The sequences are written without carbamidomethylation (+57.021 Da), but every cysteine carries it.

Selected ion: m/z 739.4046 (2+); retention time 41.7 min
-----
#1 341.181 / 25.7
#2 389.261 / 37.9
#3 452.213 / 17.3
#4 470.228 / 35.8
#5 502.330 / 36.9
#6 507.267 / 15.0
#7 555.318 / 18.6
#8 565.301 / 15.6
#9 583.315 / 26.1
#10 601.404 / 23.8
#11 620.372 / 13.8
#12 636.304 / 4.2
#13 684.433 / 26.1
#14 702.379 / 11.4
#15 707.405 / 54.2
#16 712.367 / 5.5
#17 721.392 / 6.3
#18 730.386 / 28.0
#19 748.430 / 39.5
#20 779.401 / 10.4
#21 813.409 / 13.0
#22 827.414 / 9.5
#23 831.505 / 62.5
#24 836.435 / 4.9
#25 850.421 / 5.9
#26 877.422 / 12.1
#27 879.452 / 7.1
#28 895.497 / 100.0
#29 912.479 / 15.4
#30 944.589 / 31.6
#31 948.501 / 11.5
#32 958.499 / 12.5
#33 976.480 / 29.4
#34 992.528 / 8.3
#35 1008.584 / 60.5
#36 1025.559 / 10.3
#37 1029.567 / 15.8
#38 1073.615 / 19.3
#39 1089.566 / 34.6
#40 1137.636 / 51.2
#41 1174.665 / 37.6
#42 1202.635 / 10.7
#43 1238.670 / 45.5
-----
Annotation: 341.181 is b3+, 452.213 is b4-H2O+, 470.228 is b4+, 502.330 is y4+, 507.267 is internal-LFM[Oxidation]V, 555.318 is a5+, 565.301 is b5-H2O+, 583.315 is b5+, 601.404 is y5+, 684.433 is y6-CH4SO+, 707.405 is precursor-CH4SO++, 712.367 is b6-H2O+, 730.386 is b6+, 748.430 is y6+, 831.505 is y7-CH4SO+, 877.422 is b7+, 895.497 is y7+, 944.589 is y8-CH4SO+, 976.480 is b8+, 1008.584 is y8+, 1089.566 is b9+, 1137.636 is y9+, 1174.665 is a10+, 1202.635 is b10+, 1238.670 is y10+
Sequence: [Gln->pyro-Glu]-QKTELFM[Oxidation]VLIEK
Confidence: confident, 99%
Monoisotopic mass: 1476.7898 Da
Bonds covered: 9 of 11
Precursor neutral mass: 1476.795 Da
Order not fixed by the main ion series: Q1-K2, E11-K12

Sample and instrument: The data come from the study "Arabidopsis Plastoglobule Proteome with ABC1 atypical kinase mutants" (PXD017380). Sample origin: Arabidopsis thaliana. Sample details: strain: Col-0; time: 2.5 weeks growth; medium: soil, 16 hour photoperiod. Digestion protease: trypsin. Note that the instrument was Q Exactive.